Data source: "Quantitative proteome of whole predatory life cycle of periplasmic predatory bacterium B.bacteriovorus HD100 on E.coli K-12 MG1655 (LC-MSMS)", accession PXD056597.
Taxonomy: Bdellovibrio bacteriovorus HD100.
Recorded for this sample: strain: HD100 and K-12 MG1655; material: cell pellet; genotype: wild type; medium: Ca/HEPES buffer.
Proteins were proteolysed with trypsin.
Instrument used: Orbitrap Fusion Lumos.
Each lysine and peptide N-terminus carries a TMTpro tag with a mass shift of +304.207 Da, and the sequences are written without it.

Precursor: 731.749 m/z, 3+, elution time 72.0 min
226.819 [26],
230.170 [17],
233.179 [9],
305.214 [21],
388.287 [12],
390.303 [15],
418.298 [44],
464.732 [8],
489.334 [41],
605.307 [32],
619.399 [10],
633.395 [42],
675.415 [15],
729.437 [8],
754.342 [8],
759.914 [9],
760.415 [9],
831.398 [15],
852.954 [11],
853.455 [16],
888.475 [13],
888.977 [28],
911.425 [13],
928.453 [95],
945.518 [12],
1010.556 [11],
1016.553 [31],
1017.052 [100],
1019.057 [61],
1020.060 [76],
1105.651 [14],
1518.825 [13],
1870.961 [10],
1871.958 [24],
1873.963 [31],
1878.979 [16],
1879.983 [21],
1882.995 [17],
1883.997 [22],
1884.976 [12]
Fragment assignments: 605.31 = y5, 831.40 = y7, 928.45 = y8, 464.73 = y8++, 1518.83 = y11, 759.91 = y11++, 852.95 = y12++, 888.48 = y13++, 418.30 = b1, 489.33 = b2, 675.42 = b3, 633.40 = b6++, 911.43 = y8-NH3, 390.30 = a1, 305.21 = intact tag, 760.42 = y11++ 13C, 853.46 = y12++ 13C, 888.98 = y13++ 13C
Call: LAWGTKPPEMGLER
ID confidence: strong
PTMs: only the fixed ones
Elemental formula: C87[13C]14H163N21[15N]4O26S
Calculated mass: 2192.2273 Da
Intensity explained: 45%
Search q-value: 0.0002
Protein match: Uncharacterized protein (Bd0937, Q6MPC1)
Taxon: Bdellovibrio bacteriovorus
Neutral mass: 2192.225 Da